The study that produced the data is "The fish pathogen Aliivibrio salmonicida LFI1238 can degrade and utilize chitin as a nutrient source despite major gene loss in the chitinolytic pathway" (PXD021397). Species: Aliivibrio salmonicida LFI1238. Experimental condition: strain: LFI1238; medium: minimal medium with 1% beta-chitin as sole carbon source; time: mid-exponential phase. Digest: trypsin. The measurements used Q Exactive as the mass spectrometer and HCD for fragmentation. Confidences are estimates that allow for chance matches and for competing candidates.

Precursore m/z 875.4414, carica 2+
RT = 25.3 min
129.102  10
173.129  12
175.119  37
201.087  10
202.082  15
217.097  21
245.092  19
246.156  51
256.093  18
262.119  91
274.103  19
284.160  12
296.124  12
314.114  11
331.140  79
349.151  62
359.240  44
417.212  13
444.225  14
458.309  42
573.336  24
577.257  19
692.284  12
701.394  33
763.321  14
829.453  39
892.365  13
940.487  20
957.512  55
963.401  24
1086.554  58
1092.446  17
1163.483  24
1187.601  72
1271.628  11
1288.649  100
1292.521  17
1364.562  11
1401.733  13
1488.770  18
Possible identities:
1. FNSLTTEQQQDVIAR 0.99
Modifications: none; Elemental formula: C74H120N22O27; Cleavages seen: 13 of 14; Protein's organism: Aliivibrio salmonicida; Residues whose order the peaks leave open: F1-N2
Peak annotations:
175.119,y1
202.082,int(NS)
245.092,b2-17
246.156,y2
262.119,b2
331.140,b3-18
349.151,b3
359.240,y3
444.225,b4-18
458.309,y4
573.336,y5
701.394,y6
829.453,y7
940.487,y8-17
957.512,y8
1086.554,y9
1187.601,y10
1271.628,y11-17
1288.649,y11
1401.733,y12
1488.770,y13